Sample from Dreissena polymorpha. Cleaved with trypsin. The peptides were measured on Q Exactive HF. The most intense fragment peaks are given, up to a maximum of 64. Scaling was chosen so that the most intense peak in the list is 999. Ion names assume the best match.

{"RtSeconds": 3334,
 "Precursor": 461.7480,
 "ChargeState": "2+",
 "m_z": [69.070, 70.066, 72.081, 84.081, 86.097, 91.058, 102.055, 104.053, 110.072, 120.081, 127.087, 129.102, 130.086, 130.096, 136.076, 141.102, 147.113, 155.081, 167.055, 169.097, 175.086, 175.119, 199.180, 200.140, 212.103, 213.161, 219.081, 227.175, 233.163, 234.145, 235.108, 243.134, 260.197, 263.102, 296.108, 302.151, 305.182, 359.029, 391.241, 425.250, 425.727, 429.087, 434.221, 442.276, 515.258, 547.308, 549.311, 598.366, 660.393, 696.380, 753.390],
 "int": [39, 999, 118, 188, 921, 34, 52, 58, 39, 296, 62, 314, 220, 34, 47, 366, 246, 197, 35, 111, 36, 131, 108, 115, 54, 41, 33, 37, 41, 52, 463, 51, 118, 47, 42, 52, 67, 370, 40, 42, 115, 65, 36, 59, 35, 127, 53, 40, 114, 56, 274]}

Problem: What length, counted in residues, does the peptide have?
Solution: Number of residues: 8.

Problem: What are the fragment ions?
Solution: 84.08 [imm K-NH3]; 86.10 [imm L/I]; 102.06 [imm E]; 120.08 [imm F]; 129.10 [y1-H2O]; 130.09 [y1-NH3]; 147.11 [y1]; 234.15 [y2]; 235.11 [a2]; 263.10 [b2]; 305.18 [y3]; 434.22 [y4]; 547.31 [y5]; 660.39 [y6]

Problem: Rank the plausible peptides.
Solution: DFILEASK, probability 99%

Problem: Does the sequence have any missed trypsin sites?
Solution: Zero.

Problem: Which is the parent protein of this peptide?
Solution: L-dopachrome isomerase (DPMN_014726, A0A9D4S3R0), residues 18 to 25.